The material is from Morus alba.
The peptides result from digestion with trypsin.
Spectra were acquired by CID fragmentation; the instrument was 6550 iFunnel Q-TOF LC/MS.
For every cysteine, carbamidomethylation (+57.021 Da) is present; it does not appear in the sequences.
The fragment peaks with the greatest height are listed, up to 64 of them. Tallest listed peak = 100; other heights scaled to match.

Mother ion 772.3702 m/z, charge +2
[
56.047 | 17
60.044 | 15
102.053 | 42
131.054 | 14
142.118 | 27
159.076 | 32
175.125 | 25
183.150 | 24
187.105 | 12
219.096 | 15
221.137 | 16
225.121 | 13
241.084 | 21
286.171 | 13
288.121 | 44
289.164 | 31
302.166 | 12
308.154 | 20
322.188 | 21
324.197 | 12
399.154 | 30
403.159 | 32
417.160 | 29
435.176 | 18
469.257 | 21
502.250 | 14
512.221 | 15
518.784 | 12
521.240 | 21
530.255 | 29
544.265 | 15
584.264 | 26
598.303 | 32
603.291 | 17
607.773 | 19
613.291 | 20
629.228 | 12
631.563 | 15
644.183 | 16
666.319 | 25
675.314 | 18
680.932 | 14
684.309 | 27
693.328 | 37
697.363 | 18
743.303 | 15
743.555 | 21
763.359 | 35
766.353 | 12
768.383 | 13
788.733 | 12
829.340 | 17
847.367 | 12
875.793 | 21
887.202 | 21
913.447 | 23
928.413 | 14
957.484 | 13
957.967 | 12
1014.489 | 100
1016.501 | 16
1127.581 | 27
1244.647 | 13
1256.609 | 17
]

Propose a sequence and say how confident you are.
1) SAEELTESVEFFR, 99%

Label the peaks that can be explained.
322.188 y2, 469.257 y3, 598.303 y4, 697.363 y5, 913.447 y7, 1014.489 y8, 1127.581 y9, 1256.609 y10, 693.328 y11 2+, 159.076 b2, 288.121 b3, 417.160 b4, 530.255 b5, 847.367 b8, 399.154 b4-H2O, 613.291 b6-H2O, 928.413 b9-H2O, 60.044 a1, 502.250 a5, 763.359 prec-H2O 2+